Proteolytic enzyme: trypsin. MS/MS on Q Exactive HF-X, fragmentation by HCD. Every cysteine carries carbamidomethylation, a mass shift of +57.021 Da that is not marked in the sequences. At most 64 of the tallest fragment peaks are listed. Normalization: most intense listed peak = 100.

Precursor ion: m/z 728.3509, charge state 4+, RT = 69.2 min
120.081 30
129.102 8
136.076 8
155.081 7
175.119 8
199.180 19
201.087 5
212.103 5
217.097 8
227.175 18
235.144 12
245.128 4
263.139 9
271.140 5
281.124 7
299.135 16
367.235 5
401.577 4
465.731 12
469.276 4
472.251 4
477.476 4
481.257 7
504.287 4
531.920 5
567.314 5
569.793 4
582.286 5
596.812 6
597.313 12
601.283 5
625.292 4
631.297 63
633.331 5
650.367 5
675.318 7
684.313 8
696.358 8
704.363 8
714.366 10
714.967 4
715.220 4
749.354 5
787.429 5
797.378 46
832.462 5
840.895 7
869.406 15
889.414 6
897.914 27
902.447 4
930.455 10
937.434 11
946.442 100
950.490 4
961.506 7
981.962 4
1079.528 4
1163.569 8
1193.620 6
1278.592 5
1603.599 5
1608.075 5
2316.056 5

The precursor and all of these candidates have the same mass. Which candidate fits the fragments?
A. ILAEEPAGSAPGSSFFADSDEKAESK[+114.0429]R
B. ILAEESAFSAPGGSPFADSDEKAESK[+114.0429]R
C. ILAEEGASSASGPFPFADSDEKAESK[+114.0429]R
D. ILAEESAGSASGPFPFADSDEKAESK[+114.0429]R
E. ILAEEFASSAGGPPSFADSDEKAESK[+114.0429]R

B, peptide ILAEESAFSAPGGSPFADSDEKAESK[+114.0429]R. Matches (b and y ions) = 12 for A, 21 for B, 14 for C, 15 for D and 17 for E.

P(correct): 0.99
Matched peaks: F immonium (120.08); int PG (155.08); y1 (175.12); a2 (199.18); int AE (201.09); int PGG (212.10); b2 (227.18); int PF (245.13); int PGGS (299.14); y7-H2O^2 (472.25); y7^2 (481.26); y3 (504.29); y13^3 (531.92); y9^2 (582.29); y17^3 (631.30); y4 (633.33); y11^2 (675.32); b7-H2O (696.36); y5 (704.36); b7 (714.37); y13^2 (797.38); y6 (832.46); y14^2 (840.90); y15^2 (869.41); y16^2 (897.91); b9-H2O (930.46); y17-H2O^2 (937.43); y17^2 (946.44); y7 (961.51); y18^2 (981.96); y9 (1163.57); y10 (1278.59)